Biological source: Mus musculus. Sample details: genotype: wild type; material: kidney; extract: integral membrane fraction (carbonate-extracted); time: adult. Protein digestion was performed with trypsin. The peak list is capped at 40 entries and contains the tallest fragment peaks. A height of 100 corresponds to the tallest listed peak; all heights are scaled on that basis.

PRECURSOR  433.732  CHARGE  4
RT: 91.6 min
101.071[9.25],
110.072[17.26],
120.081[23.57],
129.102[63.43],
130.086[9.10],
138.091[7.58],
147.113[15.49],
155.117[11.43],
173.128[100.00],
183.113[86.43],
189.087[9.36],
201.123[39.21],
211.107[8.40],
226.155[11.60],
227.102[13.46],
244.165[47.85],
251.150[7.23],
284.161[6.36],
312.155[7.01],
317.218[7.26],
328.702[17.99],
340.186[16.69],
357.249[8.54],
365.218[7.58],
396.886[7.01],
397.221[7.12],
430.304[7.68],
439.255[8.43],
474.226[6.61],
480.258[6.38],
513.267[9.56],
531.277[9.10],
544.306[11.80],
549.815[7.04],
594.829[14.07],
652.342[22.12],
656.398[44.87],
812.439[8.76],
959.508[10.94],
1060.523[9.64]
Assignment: EVTVDTKFNGFHLPK (99%)
Modified residues: none; Elemental formula: C80H122N20O23; Calculated monoisotopic mass: 1730.8992 Da; Explained intensity: 46%; Bond coverage: 8 of 14; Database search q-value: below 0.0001; Source protein: Cytochrome P450 2J5 (Cyp2j5, O54749); Residues: 382-396; Order not shown by the fragments: E1-V4, N9-H12
Assigned peaks:
mz,ion
147.113,y1
244.165,y2
357.249,y3
812.439,y7
959.508,y8
480.258,y8++
544.306,y9++
594.829,y10++
396.886,y10+++
652.342,y11++
129.102,y1-H2O
130.086,y1-NH3
226.155,y2-H2O
211.107,b2-H2O
312.155,b3-H2O
201.123,a2
110.072,imm. H
120.081,imm. F
397.221,y10+++ 13C